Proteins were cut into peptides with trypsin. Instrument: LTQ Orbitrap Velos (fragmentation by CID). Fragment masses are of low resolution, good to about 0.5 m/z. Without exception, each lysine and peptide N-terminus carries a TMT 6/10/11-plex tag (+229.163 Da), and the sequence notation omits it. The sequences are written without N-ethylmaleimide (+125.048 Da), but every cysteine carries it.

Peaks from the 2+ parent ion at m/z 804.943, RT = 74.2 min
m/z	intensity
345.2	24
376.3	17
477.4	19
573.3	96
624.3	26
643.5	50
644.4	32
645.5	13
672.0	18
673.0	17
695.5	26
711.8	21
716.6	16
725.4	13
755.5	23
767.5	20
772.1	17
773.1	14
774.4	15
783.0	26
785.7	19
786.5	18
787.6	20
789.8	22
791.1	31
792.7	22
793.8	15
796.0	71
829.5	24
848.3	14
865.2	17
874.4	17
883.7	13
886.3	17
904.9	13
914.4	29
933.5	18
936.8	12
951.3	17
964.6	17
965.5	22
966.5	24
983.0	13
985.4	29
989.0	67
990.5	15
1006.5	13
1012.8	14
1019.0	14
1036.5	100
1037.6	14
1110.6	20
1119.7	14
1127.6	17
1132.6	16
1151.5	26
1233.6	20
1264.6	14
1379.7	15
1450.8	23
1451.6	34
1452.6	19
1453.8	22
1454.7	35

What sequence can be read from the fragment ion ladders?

Precursor m/z = 804.943, charge = 2+, neutral mass = 1607.871 Da.

y ladder (C-terminus first), start = water + proton (19.018):
y1 376.3: +357.3 = K(+229.16)
y2 477.4: +101.1 = T
y3 624.3: +146.9 = F
y4 695.5: +71.2 = A
y6 1036.5: +341.0 = possibly C(+125.05) + L/I
y7 1151.5: +115.0 = D
y8 1264.6: +113.1 = L/I
Gap between the last y ion and the whole peptide (MH+): 344.3 = D with the terminal +229.16

In the b series, reading runs from the N-terminus and begins at a proton (1.007):
b1 345.2: +344.2 = D with the terminal +229.16
b 573.3: +228.1 = an unassigned stretch
b 914.4: +341.1 = possibly C(+125.05) + L/I
b 985.4: +71.0 = A
b 1132.6: +147.2 = F
b 1233.6: +101.0 = T
Delta (MH+ - H2O - last b): 357.3 = K(+229.16)

That gives DLD(341.1 Da)AFTK; these steps do not settle the rest. I and L are not distinguished.

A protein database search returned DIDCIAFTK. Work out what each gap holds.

C[Nethylmaleimide]I weighs 341.141, for the gap of 341.1.
The whole peptide comes to 1607.863 Da, against 1607.871 measured.

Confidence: confident
Assigned peaks:
y6: 1036.5
b3: 573.3
parent-H2O++: 796.0
b6: 985.4
b5: 914.4
y3: 624.3
y4: 695.5
y7: 1151.5
b1: 345.2
b8: 1233.6
y2: 477.4
y1: 376.3
b7: 1132.6
y8: 1264.6
y6 isotope: 1037.6